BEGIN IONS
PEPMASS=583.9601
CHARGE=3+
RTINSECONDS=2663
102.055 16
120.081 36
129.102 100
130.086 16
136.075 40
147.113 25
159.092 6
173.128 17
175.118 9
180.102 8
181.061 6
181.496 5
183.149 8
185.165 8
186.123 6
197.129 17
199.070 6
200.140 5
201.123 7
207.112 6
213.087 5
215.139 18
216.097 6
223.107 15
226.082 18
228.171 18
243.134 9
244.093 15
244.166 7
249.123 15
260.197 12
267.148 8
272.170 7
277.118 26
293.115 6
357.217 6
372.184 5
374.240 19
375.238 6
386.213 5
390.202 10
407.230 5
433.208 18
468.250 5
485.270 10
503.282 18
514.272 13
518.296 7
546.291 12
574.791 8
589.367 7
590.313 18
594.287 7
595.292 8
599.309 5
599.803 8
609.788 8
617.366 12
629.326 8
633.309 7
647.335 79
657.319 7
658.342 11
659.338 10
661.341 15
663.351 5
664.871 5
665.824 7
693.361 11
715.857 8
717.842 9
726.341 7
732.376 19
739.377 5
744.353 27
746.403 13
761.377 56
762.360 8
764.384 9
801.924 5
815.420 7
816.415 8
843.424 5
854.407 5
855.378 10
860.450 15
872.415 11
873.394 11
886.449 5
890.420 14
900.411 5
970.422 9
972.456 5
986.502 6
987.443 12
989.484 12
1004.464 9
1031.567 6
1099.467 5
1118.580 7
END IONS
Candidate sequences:
  VKFEIENENGSENLK 0.99
Mods: none | Share of listed intensity explained: 49% | From protein: N-acetyltransferase domain-containing protein (KIW84_074705, A0A9D4ZYH3) | Protein positions: 67-81 | Precursor neutral mass: 1748.858 Da | Order not fixed by the main ion series: V1-K2, E4-I5
What each peak is:
- 129.10: y1-H2O
- 647.34: y6
- 761.38: y7
- 120.08: imm F
- 744.35: y7-NH3
- 147.11: y1
- 374.24: y3
- 590.31: y5
- 503.28: y4
- 228.17: b2
- 102.06: imm E
- 130.09: y1-NH3
- 860.45: b7
- 890.42: y8
- 746.40: b6
- 260.20: y2
- 617.37: b5
- 987.44: y9-NH3
- 989.48: b8
- 872.42: y8-H2O
- 873.39: y8-NH3
- 390.20: internal FEI
- 485.27: y4-H2O
- 1004.46: y9
- 629.33: y6-H2O
- 518.30: internal KFEI
- 589.37: a5
- 357.22: y3-NH3
- 375.24: b3
- 843.42: b7-NH3
- 372.18: y7-H2O²⁺

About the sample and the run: Source organism: Lathyrus oleraceus. Enzyme used for proteolysis: trypsin. Acquisition was done on Orbitrap Eclipse.